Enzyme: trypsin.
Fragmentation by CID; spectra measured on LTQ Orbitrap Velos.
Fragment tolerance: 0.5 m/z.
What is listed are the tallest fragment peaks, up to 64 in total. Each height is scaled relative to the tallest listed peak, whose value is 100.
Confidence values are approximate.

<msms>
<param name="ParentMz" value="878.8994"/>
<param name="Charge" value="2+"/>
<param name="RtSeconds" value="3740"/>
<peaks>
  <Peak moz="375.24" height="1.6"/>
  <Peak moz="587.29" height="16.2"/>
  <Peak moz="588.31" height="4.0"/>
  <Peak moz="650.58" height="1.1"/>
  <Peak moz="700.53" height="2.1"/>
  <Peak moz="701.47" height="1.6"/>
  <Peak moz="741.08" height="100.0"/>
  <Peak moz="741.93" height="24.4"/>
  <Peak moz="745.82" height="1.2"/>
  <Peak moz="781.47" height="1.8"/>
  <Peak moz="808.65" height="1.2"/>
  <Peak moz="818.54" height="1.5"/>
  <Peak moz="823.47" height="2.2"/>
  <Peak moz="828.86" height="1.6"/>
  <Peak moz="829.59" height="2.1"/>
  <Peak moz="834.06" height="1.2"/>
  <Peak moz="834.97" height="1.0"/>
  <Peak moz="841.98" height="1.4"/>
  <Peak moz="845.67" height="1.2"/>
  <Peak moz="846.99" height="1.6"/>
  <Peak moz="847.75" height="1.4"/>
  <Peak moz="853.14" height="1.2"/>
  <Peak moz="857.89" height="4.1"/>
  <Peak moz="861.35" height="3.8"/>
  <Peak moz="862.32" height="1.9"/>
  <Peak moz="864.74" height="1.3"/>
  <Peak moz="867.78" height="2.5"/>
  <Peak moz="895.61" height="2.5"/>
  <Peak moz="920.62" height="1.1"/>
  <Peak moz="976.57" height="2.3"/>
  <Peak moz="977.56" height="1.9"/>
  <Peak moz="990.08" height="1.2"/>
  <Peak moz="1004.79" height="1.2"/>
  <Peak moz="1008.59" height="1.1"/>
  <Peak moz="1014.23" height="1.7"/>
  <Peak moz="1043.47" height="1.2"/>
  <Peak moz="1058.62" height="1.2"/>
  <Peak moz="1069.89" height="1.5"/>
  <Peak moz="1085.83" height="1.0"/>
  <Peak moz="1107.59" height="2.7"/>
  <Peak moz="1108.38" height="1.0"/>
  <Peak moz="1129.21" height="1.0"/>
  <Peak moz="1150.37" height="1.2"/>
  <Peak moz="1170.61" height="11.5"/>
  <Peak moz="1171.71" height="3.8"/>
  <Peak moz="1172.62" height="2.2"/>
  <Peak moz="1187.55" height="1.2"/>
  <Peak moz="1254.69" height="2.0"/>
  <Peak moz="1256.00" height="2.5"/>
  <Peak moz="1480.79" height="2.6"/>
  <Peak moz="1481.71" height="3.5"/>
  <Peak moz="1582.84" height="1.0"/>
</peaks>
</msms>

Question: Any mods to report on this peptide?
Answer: Yes. Mods: oxidation on M7.

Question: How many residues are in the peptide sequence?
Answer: Its length is 14 residues.

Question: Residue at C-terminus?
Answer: R, that is, arginine.

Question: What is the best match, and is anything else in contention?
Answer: LYPEFMM[Oxidation]ELPDAER
Match probability: 98%
Lower-ranked matches: none

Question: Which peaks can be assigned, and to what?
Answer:
* 741.08 = y(12)++
* 587.29 = y(5)
* 1170.61 = b(9)
* 588.31 = y(5) isotope
* 1171.71 = b(9) isotope
* 1107.59 = y(9)
* 1480.79 = y(12)
* 976.57 = y(8)
* 829.59 = y(7)
* 700.53 = y(6)
* 1582.84 = b(13)

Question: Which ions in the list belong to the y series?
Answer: y5, y6, y7, y8, y9 and y12.

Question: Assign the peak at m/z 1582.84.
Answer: The annotation at m/z 1582.84 is b(13), which stands for the first 13 residues (LYPEFMMELPDAE), charge 1+.